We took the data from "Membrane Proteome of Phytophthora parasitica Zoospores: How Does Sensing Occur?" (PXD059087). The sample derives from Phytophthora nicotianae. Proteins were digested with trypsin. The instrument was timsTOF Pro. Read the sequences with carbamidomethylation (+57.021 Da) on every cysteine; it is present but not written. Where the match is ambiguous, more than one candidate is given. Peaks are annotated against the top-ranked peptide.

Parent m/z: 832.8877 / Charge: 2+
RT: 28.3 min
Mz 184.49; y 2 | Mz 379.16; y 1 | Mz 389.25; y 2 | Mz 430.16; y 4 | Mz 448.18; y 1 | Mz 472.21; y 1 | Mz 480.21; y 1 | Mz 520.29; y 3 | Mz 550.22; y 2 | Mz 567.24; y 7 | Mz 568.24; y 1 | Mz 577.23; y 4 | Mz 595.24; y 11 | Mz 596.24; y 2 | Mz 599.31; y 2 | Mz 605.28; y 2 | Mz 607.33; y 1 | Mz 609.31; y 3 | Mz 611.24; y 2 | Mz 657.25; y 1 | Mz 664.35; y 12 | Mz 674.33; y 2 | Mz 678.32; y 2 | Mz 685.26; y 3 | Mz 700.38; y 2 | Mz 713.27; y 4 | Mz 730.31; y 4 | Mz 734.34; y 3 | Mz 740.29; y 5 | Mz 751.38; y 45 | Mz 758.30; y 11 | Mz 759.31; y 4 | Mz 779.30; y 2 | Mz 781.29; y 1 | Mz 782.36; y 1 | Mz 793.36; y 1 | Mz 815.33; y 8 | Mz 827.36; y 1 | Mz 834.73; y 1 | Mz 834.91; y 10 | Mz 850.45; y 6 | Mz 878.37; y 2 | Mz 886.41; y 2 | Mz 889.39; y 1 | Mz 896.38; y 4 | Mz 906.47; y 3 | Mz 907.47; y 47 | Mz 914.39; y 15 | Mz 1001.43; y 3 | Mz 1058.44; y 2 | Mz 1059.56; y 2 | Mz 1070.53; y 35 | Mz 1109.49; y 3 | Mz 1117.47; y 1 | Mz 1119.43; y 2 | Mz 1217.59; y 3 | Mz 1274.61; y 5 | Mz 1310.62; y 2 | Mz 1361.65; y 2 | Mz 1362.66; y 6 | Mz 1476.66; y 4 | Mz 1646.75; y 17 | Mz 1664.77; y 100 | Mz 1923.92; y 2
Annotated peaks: y3 = 389.25 | y4 = 520.29 | y5 = 607.33 | y6 = 664.35 | y7 = 751.38 | y8 = 850.45 | y9 = 907.47 | y10 = 1070.53 | y11 = 1217.59 | y11 2+ = 609.31 | y12 = 1274.61 | y13 = 1361.65 | y14 = 1476.66 | y15 2+ = 782.36 | b6 = 595.24 | b7 = 758.30 | b8 = 815.33 | b9 = 914.39 | b10 = 1001.43 | b11 = 1058.44 | b5-H2O = 430.16 | b6-H2O = 577.23 | b7-H2O = 740.29 | b9-H2O = 896.38 | a6 = 567.24 | a7 = 730.31 | prec = 1664.77
Shortlist:
* TSDSGFYGVSGSMITR (prob. 99%)
Mods: none
Chemical formula: C70H109N19O26S
Calculated monoisotopic mass: 1663.7512 Da
Precursor error: +5.8 ppm
Backbone bonds with an ion: 13 of 15
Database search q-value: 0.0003
Observed mass: 1663.761 Da